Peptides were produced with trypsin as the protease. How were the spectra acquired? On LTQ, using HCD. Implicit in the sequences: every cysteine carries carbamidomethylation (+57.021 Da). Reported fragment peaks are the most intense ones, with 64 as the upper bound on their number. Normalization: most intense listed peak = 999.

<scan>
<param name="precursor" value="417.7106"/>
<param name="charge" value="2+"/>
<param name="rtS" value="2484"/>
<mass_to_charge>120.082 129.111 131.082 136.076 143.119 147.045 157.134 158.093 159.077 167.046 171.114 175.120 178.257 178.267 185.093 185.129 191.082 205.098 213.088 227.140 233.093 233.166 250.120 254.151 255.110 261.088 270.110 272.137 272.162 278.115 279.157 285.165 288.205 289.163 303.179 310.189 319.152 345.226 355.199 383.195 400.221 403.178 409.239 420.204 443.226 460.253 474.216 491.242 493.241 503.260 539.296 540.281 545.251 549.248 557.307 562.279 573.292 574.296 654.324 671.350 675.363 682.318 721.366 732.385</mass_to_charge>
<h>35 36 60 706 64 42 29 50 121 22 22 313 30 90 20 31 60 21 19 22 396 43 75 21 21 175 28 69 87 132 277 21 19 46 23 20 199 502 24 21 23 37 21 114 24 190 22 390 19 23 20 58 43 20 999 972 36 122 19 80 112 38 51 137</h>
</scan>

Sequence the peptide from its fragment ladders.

For precursor m/z 417.7106 and charge 2+: neutral mass 833.407 Da.

y ions read from the C-terminal end; the starting point is water plus a proton (19.018):
y1 175.120: +156.102 = R
y2 288.205: +113.085 = L/I
y3 345.226: +57.021 = G
y4 460.253: +115.027 = D
y5 557.307: +97.054 = P
y6 671.350: +114.043 = N
Subtract the last y ion from the whole peptide (MH+): 163.06 = Y

Match: YNPDGLR, calculated mass 833.403 Da. Caveat: nothing in these steps tells L from I.

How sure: very strong
Peaks accounted for: y1 (175.120), y2 (288.205), y3 (345.226), y4 (460.253), y5 (557.307), y5^2+ (279.157), y6 (671.350), b2 (278.115), y1-NH3 (158.093), y4-NH3 (443.226), y5-H2O (539.296), y5-NH3 (540.281), y6-NH3 (654.324), b2-NH3 (261.088), a2 (250.120), int(GL-CO) (143.119), int(GL) (171.114), int(PD-CO) (185.093), int(PD) (213.088), int(PDG) (270.110), int(PDGL) (383.195), immonium Y (136.076)
Probably mixed in: TGIAAMNR [z=2] - b2 (159.077), b3 (272.162), y2 (289.163), y3 (420.204), y4 (491.242), y5 (562.279), y6 (675.363), y7 (732.385)